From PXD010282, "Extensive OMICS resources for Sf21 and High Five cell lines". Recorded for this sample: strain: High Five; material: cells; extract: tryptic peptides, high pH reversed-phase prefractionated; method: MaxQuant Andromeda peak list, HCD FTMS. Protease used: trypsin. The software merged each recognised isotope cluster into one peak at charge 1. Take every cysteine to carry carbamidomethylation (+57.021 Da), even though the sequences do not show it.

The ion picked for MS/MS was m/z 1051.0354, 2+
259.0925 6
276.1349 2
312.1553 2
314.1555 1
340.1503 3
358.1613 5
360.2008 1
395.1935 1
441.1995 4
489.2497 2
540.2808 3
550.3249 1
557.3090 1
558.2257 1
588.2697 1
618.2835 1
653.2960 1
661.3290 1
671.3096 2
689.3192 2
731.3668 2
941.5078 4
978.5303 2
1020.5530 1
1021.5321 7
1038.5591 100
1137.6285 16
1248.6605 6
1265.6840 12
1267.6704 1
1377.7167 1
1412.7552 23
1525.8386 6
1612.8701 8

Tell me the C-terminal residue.
Arginine, i.e. R.

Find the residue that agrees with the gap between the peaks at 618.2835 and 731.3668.
That is a gap of 113.0833, so it matches leucine or isoleucine (L/I) (residue mass 113.0841).

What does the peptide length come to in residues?
18 residues.

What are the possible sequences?
EEVMSLFQVPPLLEENAR (99%)

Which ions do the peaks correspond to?
259.0925 [b2] | 276.1349 [FQ internal] | 340.1503 [b3-H2O] | 358.1613 [b3] | 360.2008 [y3] | 550.3249 [PPLLE internal] | 558.2257 [b5-H2O] | 618.2835 [y5] | 671.3096 [b6-H2O] | 689.3192 [b6] | 731.3668 [y6] | 941.5078 [y8] | 1020.5530 [y9-H2O] | 1021.5321 [y9-NH3] | 1038.5591 [y9] | 1137.6285 [y10] | 1248.6605 [y11-NH3] | 1265.6840 [y11] | 1412.7552 [y12] | 1525.8386 [y13] | 1612.8701 [y14]

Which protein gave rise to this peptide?
X-ray repair cross-complementing protein 5-like (LOC113508035, A0A7E5X2X3, Trichoplusia ni), residues 483 to 500 (shared; other genes: 2).